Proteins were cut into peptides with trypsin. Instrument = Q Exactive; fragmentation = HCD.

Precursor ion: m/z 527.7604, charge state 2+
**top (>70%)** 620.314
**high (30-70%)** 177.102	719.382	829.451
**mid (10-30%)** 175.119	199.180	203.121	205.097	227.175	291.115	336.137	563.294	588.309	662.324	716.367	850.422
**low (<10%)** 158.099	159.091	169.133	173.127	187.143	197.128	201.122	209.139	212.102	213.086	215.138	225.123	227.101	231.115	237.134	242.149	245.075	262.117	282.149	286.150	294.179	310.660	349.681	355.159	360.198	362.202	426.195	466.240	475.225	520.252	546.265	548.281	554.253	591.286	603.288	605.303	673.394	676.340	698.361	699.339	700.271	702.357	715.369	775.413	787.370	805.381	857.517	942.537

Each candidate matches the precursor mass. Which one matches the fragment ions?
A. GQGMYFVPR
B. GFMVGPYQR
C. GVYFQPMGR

B

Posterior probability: 99%
Ion assignments: 175.119 is y1; 466.240 is y3; 563.294 is y4; 282.149 is y4 2+; 620.314 is y5; 310.660 is y5 2+; 719.382 is y6; 360.198 is y6 2+; 850.422 is y7; 205.097 is b2; 336.137 is b3; 286.150 is y2-NH3; 546.265 is y4-NH3; 603.288 is y5-NH3; 702.357 is y6-NH3; 177.102 is a2; 203.121 is int MV-CO; 231.115 is int MV
Looks chimeric with: HVPEGAALEAGWNTK (3+), giving 237.134 is b2; 362.202 is y3; 520.252 is b5; 548.281 is y4; 591.286 is b6; 605.303 is y5; 662.324 is b7; 676.340 is y6; 775.413 is b8; 805.381 is y7